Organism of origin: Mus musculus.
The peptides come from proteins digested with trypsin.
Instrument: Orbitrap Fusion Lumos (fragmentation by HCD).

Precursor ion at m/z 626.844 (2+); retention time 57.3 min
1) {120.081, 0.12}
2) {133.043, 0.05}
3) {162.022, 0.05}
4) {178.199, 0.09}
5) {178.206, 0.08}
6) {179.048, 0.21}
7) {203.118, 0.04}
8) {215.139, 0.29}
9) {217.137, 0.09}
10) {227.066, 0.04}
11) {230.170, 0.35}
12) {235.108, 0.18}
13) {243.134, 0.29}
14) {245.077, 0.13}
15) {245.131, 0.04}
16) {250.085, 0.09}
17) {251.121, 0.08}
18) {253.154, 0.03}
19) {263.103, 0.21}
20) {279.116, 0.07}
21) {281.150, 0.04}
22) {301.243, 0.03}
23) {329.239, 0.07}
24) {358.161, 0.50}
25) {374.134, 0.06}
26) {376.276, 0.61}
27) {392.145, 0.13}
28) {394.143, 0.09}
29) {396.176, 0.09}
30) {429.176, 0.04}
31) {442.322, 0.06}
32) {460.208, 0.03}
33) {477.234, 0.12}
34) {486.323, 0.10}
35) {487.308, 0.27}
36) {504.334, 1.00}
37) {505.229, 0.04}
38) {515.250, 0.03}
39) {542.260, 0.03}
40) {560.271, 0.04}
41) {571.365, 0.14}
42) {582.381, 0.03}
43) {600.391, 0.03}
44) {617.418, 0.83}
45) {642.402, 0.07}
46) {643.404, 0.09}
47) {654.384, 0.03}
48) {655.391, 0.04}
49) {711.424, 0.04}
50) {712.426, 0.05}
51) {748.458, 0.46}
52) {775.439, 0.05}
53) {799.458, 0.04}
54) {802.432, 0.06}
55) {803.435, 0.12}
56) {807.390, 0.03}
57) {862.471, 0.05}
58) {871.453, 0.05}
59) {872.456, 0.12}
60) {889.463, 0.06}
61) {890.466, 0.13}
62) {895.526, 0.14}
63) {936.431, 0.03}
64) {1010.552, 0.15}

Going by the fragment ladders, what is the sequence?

Precursor: m/z 626.844; charge: 2+; neutral mass: 1251.673 Da.

y series, read from the C-terminus, beginning at water plus a proton (19.018):
y1 376.276: +357.258 = K(+229.16)
y2 504.334: +128.058 = Q
y3 617.418: +113.084 = L/I
y4 748.458: +131.040 = M
y5 895.526: +147.068 = F
y6 1010.552: +115.026 = D
From the final y ion to the full peptide (MH+): 242.13 = a gap that fits E + L/I (order open)

b series, read from the N-terminus, beginning at a proton (1.007):
b2 243.134: +242.127 = a gap that fits E + L/I (order open)
b3 358.161: +115.027 = D
b4 505.229: +147.068 = F

The steps fix {242.127}DFMLQK[+229.1629], where a mass stands for residues that they leave open. I and L are not distinguished.

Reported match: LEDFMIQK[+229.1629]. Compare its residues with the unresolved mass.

LE weighs 242.127, for the gap of 242.127.
The whole peptide comes to 1251.674 Da, against 1251.673 measured.

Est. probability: 99%
Peak assignments: 120.081: imm. F | 215.139: a2+ | 217.137: internal MI-CO | 227.066: internal ED-H2O | 230.170: tag ion | 235.108: internal DF-CO | 243.134: b2+ | 245.077: internal ED | 245.131: internal MI | 251.121: internal FM-CO | 263.103: internal DF | 279.116: internal FM | 358.161: b3+ | 374.134: internal EDF-H2O | 376.276: y1+ | 392.145: internal EDF | 394.143: internal DFM | 477.234: a4+ | 486.323: y2-H2O+ | 487.308: y2-NH3+ | 504.334: y2+ | 505.229: b4+ | 600.391: y3-NH3+ | 617.418: y3+ | 748.458: y4+ | 895.526: y5+ | 1010.552: y6+